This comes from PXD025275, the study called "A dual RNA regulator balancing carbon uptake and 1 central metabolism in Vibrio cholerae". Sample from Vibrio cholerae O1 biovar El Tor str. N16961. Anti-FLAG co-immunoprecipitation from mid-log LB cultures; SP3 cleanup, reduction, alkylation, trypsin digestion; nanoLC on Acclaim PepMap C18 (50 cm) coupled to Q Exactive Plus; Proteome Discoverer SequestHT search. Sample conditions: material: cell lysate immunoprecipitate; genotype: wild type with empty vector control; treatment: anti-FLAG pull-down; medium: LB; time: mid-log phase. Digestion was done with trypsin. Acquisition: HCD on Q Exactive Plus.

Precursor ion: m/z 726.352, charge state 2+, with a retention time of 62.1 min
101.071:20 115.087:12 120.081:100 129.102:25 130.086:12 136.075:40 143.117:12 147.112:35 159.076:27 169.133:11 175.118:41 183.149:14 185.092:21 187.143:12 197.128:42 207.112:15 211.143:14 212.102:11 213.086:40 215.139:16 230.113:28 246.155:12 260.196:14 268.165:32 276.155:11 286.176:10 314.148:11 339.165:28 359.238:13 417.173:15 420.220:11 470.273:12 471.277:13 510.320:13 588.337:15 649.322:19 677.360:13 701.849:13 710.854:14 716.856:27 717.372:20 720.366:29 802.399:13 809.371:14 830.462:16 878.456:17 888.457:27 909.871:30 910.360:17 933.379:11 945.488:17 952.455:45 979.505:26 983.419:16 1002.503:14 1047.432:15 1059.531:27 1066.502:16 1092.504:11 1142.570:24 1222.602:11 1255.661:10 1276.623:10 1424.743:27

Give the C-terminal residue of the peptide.
K, that is, lysine.

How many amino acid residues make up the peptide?
13 amino acid residues.

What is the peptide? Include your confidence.
1. TGAYNDEIEAQLK - 99%

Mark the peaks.
101.071 → imm Q
129.102 → y1-18
130.086 → y1-17
136.075 → imm Y
147.112 → y1
159.076 → b2
212.102 → b3-18
230.113 → b3
260.196 → y2
588.337 → y5
830.462 → y7
945.488 → y8
1047.432 → b10-17
1059.531 → y9
1222.602 → y10

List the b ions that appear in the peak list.
b2 and b3.

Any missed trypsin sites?
No site was missed.

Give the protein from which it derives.
ATP synthase subunit alpha (atpA, Q9KNH3), residues 489 to 501.

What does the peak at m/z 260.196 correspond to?
The peak at m/z 260.196 is y2: the last 2 residues (LK), charge 1+.